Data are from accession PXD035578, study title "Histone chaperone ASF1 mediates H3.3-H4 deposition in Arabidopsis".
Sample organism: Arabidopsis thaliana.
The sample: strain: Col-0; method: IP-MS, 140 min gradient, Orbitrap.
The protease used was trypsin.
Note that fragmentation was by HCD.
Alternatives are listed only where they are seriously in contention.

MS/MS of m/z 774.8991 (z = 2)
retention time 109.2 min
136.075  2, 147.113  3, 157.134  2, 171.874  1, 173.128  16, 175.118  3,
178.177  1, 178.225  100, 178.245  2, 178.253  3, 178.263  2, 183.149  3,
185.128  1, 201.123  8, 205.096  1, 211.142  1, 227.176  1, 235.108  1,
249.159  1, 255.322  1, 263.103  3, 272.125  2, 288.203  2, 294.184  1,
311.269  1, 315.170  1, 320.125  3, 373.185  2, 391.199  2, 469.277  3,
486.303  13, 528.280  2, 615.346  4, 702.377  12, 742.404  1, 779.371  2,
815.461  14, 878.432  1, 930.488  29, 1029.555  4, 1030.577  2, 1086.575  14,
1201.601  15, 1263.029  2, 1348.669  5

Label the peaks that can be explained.
175.118 is y1, 486.303 is y4, 615.346 is y5, 702.377 is y6, 815.461 is y7, 930.488 is y8, 1029.555 is y9, 1086.575 is y10, 1201.601 is y11, 1348.669 is y12, 201.123 is b2, 469.277 is y4-NH3, 173.128 is a2, 183.149 is int(PL-CO), 211.142 is int(PL), 235.108 is int(FD-CO), 263.103 is int(FD), 272.125 is int(DGV), 320.125 is int(FDG)

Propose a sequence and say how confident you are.
SLFDGVDLSEPLTR
Posterior probability: 0.99